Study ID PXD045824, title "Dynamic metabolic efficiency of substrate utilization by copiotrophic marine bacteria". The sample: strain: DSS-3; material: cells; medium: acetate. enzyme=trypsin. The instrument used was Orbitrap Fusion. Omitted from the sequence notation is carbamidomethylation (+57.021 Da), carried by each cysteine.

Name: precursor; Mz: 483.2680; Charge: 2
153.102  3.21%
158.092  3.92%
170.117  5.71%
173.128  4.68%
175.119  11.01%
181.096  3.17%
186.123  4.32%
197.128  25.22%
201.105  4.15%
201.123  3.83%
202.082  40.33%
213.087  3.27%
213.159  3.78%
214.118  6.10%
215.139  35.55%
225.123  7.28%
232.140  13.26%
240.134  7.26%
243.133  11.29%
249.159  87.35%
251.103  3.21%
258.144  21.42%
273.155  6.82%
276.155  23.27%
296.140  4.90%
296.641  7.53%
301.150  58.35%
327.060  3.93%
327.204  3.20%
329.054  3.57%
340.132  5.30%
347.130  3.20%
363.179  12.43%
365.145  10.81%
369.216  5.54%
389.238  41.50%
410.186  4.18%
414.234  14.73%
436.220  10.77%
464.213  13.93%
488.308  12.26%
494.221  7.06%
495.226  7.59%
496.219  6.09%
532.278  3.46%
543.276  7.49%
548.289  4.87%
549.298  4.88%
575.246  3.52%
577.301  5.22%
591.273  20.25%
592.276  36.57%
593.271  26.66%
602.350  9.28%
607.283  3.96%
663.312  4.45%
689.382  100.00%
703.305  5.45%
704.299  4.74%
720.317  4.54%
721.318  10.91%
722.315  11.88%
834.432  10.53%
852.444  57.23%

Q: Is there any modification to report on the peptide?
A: Nope.

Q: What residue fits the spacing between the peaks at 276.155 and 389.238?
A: With a residue mass of 113.084, leucine or isoleucine (L/I) matches the gap of 113.083.

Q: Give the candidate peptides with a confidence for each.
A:
* IYSNVLEK, probability 99%

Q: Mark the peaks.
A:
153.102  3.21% unknown
158.092  3.92% unknown
170.117  5.71% unknown
173.128  4.68% unknown
175.119  11.01% unknown
181.096  3.17% unknown
186.123  4.32% int NV-CO
197.128  25.22% unknown
201.105  4.15% unknown
201.123  3.83% unknown
202.082  40.33% int SN
213.087  3.27% unknown
213.159  3.78% int VL
214.118  6.10% int NV
215.139  35.55% unknown
225.123  7.28% unknown
232.140  13.26% unknown
240.134  7.26% unknown
243.133  11.29% unknown
249.159  87.35% a2
251.103  3.21% int YS
258.144  21.42% y2-H2O
273.155  6.82% unknown
276.155  23.27% y2
296.140  4.90% unknown
296.641  7.53% unknown
301.150  58.35% int SNV
327.060  3.93% unknown
327.204  3.20% int NVL
329.054  3.57% unknown
340.132  5.30% unknown
347.130  3.20% unknown
363.179  12.43% unknown
365.145  10.81% int YSN
369.216  5.54% unknown
389.238  41.50% y3
410.186  4.18% unknown
414.234  14.73% int SNVL
436.220  10.77% unknown
464.213  13.93% int YSNV
488.308  12.26% y4
494.221  7.06% unknown
495.226  7.59% unknown
496.219  6.09% unknown
532.278  3.46% unknown
543.276  7.49% unknown
548.289  4.87% unknown
549.298  4.88% unknown
575.246  3.52% unknown
577.301  5.22% b5
591.273  20.25% unknown
592.276  36.57% unknown
593.271  26.66% unknown
602.350  9.28% y5
607.283  3.96% unknown
663.312  4.45% unknown
689.382  100.00% y6
703.305  5.45% unknown
704.299  4.74% unknown
720.317  4.54% unknown
721.318  10.91% unknown
722.315  11.88% unknown
834.432  10.53% y7-H2O
852.444  57.23% y7
Probable second peptide in the scan: EIEPMMGR, 2+, precursor 481.72. Ions: 175.12 -> y1, 232.14 -> y2, 243.13 -> b2, 363.18 -> y3, 494.22 -> y4, 591.27 -> y5, 720.32 -> y6